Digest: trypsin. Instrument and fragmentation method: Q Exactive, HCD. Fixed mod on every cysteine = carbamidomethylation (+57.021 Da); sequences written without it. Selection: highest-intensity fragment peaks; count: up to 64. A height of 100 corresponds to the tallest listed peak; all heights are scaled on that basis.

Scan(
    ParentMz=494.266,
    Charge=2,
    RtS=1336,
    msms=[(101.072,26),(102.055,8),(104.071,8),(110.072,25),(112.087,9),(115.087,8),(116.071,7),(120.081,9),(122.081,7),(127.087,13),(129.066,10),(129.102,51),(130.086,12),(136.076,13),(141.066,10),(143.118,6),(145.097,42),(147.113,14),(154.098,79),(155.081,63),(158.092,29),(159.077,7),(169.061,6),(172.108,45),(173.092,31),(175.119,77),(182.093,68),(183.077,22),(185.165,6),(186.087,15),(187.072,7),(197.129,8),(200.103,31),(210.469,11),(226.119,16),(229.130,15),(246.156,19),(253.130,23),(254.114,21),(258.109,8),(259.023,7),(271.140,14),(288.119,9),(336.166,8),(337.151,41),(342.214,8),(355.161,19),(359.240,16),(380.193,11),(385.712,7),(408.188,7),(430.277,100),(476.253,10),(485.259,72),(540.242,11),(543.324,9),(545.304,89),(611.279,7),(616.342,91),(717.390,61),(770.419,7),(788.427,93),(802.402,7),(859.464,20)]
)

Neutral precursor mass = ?
Computed: 986.517 Da. Method: (m/z − 1.00728) × 2.

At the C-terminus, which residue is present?
It is arginine (R).

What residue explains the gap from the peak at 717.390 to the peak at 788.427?
Gap 71.037: alanine (A), residue mass 71.037.

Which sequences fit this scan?
QAATADALAR (0.99)

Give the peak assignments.
175.119 = y1+, 246.156 = y2+, 359.240 = y3+, 430.277 = y4+, 545.304 = y5+, 616.342 = y6+, 717.390 = y7+, 788.427 = y8+, 859.464 = y9+, 200.103 = b2+, 271.140 = b3+, 158.092 = y1-NH3+, 229.130 = y2-NH3+, 342.214 = y3-NH3+, 770.419 = y8-H2O+, 385.712 = y8-H2O++, 182.093 = b2-H2O+, 183.077 = b2-NH3+, 253.130 = b3-H2O+, 254.114 = b3-NH3+, 355.161 = b4-NH3+, 540.242 = b6-H2O+, 611.279 = b7-H2O+, 101.072 = a1+, 172.108 = a2+, 485.259 = p-H2O++, 145.097 = internal AT-CO, 155.081 = internal AT-H2O, 159.077 = internal AD-CO, 173.092 = internal AT, 187.072 = internal AD, 258.109 = internal ADA, 288.119 = internal TAD, 112.087 = imm(R-NH3)

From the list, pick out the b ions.
b2 and b3.